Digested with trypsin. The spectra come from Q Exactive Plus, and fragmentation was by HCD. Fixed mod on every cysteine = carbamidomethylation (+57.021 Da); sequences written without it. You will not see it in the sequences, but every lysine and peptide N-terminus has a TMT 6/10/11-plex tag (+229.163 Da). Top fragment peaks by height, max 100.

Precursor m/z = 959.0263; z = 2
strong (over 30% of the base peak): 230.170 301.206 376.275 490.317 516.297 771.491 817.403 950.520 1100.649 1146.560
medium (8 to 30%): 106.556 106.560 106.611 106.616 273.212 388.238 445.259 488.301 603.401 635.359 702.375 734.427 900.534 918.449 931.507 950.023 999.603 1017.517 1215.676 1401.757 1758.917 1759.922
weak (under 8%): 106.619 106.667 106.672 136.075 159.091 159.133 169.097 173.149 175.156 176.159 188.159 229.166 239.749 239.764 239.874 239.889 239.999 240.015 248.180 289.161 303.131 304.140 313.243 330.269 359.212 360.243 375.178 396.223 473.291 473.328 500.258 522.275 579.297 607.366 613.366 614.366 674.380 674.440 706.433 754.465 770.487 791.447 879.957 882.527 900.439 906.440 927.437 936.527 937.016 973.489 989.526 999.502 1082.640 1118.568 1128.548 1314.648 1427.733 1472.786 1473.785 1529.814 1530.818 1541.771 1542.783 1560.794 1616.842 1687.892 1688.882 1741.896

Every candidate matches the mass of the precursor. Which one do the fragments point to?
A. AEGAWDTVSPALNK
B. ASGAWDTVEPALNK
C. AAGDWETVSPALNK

Pick B, ASGAWDTVEPALNK. Matched b and y ions stand at 11 for A, 25 for B and 11 for C.

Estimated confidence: firm, 99%
What each peak is:
  771.491 y5
  230.170 intact tag
  817.403 b6
  1146.560 b9
  516.297 b4
  490.317 y2
  950.520 prec-NH3++
  376.275 y1
  1100.649 y8
  301.206 b1
  900.534 y6
  950.023 prec-H2O++
  1017.517 b8
  388.238 b2
  603.401 y3
  918.449 b7
  702.375 b5
  1215.676 y9
  445.259 b3
  273.212 a1
  999.603 y7
  488.301 a4
  1401.757 y10
  1314.648 b11
  674.380 a5
  1616.842 y13
  1427.733 b12
  882.527 y6-H2O
  1542.783 b13 isotope
  674.440 y4
  1541.771 b13
  1530.818 y12 isotope
  1118.568 a9
  999.502 b8-H2O
  473.291 y2-NH3
  360.243 a2
  1529.814 y12
  989.526 a8
  169.097 PA internal
  1473.785 y11 isotope
  754.465 y5-NH3
  1128.548 b9-H2O
  900.439 b7-H2O
  1082.640 y8-H2O
  159.091 immonium W
  396.223 PALN internal
  1472.786 y11